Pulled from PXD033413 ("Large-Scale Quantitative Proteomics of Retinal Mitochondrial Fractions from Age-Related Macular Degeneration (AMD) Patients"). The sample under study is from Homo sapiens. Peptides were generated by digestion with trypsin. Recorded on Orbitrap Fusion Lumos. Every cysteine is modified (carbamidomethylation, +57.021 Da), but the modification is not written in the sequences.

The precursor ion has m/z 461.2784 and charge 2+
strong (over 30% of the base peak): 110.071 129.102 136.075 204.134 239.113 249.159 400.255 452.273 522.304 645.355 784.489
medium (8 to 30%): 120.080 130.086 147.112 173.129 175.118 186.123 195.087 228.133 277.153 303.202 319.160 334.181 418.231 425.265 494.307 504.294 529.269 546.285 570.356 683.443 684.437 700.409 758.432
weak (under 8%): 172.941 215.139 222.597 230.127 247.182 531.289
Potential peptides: {"HTLGLPVGK": "secure"}
Chemical formula: C42H72N12O11
Matched intensity: 57%
Bond coverage: 7 of 8
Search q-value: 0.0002
Organism: Homo sapiens
Cleavage: one end was not made by the enzyme
Residues the ladder does not order: G4-L5
Peak identities: 147.112 (y1) | 204.134 (y2) | 303.202 (y3) | 400.255 (y4) | 570.356 (y6) | 683.443 (y7) | 784.489 (y8) | 239.113 (b2) | 522.304 (b5) | 129.102 (y1-H2O) | 130.086 (y1-NH3) | 186.123 (y2-H2O) | 504.294 (b5-H2O) | 700.409 (b7-H2O) | 494.307 (a5) | 452.273 (parent-H2O++) | 215.139 (internal TL) | 110.071 (imm. H)